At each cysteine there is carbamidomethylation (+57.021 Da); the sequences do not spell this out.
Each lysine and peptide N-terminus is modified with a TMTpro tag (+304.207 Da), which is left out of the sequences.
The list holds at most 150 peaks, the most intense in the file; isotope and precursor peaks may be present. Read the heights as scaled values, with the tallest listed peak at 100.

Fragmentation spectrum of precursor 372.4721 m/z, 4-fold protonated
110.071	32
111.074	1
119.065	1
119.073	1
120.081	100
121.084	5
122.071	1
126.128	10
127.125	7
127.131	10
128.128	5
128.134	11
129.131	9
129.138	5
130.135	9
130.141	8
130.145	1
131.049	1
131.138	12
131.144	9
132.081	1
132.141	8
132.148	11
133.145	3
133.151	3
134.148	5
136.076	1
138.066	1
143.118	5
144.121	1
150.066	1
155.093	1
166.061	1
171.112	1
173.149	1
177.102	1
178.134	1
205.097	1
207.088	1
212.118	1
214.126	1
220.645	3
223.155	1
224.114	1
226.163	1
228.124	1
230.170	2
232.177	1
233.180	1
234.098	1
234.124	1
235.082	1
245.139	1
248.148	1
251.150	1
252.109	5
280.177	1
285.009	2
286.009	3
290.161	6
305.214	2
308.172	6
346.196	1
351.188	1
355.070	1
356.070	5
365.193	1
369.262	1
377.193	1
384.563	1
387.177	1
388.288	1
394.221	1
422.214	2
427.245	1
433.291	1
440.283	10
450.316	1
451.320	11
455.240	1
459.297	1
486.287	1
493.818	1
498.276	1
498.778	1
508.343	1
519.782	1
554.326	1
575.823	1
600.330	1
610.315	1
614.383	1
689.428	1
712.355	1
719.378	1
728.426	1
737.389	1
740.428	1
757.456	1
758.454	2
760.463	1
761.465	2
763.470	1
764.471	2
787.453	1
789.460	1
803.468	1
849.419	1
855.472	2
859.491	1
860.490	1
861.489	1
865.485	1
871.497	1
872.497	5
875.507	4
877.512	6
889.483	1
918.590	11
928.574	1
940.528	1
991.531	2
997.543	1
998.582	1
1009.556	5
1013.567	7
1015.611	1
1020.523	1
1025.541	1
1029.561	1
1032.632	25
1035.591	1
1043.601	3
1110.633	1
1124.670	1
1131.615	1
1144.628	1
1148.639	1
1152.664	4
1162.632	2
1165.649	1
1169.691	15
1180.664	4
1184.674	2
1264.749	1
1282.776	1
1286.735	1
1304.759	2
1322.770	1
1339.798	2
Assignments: {"451.320": "y1+ +K", "226.163": "y1++", "614.383": "y2+ +Y", "728.426": "y3+ +N", "865.485": "y4+ +H", "1035.591": "y6+ +GI", "855.472": "b5-H2O+", "143.118": "int(GI-CO)", "171.112": "int(GI)", "223.155": "int(IH-CO)", "224.114": "int(HN-CO)", "251.150": "int(IH)", "252.109": "int(HN)", "308.172": "int(GIH)", "365.193": "int(IHN)", "422.214": "int(GIHN)", "110.071": "imm. H", "120.081": "imm. F", "136.076": "imm. Y", "305.214": "intact tag", "126.128": "reporter", "127.125": "reporter", "127.131": "reporter", "128.128": "reporter", "128.134": "reporter", "129.131": "reporter", "129.138": "reporter", "130.135": "reporter", "130.141": "reporter", "130.145": "reporter", "131.138": "reporter", "131.144": "reporter", "132.141": "reporter", "132.148": "reporter", "133.145": "reporter", "133.151": "reporter", "134.148": "reporter", "111.074": "imm. H 13C", "121.084": "imm. F 13C", "144.121": "int(GI-CO) 13C"}
Potential peptides: {"FGIHNYK": 0.60}
Observed mass: 1485.859 Da

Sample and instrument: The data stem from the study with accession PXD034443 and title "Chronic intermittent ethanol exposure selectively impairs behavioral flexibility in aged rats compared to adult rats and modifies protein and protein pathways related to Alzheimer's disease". Biological source: Rattus norvegicus. Experimental condition: material: hippocampus; time: young adult (8 weeks old at start); tmt mix: ethanol gavage and water gavage rats; fraction: 20. Peptides were generated by digestion with trypsin. Instrument = Q Exactive HF.